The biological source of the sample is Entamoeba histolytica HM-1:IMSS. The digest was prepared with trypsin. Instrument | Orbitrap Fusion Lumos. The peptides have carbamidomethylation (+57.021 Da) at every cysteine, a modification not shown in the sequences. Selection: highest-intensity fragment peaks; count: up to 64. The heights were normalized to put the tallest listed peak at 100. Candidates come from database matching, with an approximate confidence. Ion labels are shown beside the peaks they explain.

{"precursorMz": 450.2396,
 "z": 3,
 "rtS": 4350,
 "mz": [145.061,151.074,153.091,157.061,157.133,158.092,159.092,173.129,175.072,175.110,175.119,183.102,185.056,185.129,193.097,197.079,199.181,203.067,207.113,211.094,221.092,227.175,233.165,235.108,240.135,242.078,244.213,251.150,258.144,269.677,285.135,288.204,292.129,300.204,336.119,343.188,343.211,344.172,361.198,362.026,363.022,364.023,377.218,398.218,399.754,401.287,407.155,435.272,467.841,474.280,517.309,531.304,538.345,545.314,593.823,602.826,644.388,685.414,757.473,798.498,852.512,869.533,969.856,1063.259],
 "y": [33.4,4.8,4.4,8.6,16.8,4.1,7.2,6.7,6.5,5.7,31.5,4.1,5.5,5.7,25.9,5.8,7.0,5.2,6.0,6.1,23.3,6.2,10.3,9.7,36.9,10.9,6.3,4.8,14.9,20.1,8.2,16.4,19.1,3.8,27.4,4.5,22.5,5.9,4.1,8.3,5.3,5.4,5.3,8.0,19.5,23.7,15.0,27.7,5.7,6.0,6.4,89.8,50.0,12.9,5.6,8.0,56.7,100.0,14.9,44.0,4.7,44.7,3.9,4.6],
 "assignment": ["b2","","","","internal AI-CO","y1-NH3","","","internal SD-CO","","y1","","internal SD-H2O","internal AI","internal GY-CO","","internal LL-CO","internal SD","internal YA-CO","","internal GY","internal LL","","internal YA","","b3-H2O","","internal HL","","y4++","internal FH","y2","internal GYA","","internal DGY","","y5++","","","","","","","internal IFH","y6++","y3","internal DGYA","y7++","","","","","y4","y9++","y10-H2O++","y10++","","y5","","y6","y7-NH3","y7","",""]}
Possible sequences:
#1 GSDGYAIFHLLR	0.99
Calculated mass: 1347.6935 Da
Precursor error: +2.5 ppm
Matched intensity: 66%
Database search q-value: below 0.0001
Source protein: Papain family cysteine protease domain containing protein (EHI_050800, C4LTV0)
Residues: 452-463
Organism: Entamoeba histolytica
Stretches of unproven order: G1-S2, G4-Y5